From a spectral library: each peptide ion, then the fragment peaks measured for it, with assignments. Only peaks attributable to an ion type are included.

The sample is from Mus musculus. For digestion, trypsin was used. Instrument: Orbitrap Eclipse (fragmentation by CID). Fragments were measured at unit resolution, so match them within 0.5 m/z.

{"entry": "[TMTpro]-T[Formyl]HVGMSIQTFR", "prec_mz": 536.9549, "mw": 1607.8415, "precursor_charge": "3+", "peak_mz": [286.36, 335.90, 364.42, 423.32, 429.99, 434.18, 510.96, 519.71, 531.25, 551.32, 552.35, 571.35, 572.38, 664.42, 665.57, 727.56, 728.76, 751.49, 882.45, 883.52, 939.43, 940.58, 1038.51], "abundance": [632, 390, 999, 80, 519, 132, 50, 129, 231, 389, 171, 886, 220, 241, 84, 146, 55, 401, 133, 63, 687, 519, 54], "ion": ["b2++", "b3++", "b4++", "y3", "b5++", "b1", "y9-H2O++", "y9++", "precursor-H2O+++", "y4", "y4 M+1", "b2", "b2 M+1", "y5", "y5 M+1", "b4", "b4 M+1", "y6", "y7", "y7 M+1", "y8", "y8 M+1", "y9"]}
P(correct): 0.90

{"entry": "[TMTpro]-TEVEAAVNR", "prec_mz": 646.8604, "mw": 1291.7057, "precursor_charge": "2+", "peak_mz": [406.24, 530.27, 637.88, 641.20, 659.37, 758.25, 763.39, 834.35, 905.45, 1004.42, 1100.64, 1118.52], "abundance": [161, 713, 670, 98, 112, 192, 999, 306, 205, 119, 74, 205], "ion": ["b1", "y5", "precursor-H2O++", "y6-H2O", "y6", "y7", "b4", "b5", "b6", "b7", "b8-H2O", "b8"]}
P(correct): 0.99

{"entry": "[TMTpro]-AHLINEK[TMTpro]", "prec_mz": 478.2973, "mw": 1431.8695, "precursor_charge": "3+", "peak_mz": [257.25, 313.80, 370.40, 376.31, 404.28, 427.44, 434.30, 451.27, 452.30, 472.60, 491.73, 513.20, 514.14, 580.35, 581.40, 626.36, 627.34, 694.38, 695.47, 739.48, 807.42], "abundance": [240, 999, 526, 56, 101, 525, 40, 493, 138, 561, 300, 470, 66, 215, 53, 195, 62, 855, 124, 78, 87], "ion": ["b2++", "b3++", "b4++", "b1", "y4++", "b5++", "y1-NH3", "y1", "y1 M+1", "precursor-H2O+++", "b6++", "b2", "b2 M+1", "y2", "y2 M+1", "b3", "b3 M+1", "y3", "y3 M+1", "b4", "y4"]}
P(correct): 0.99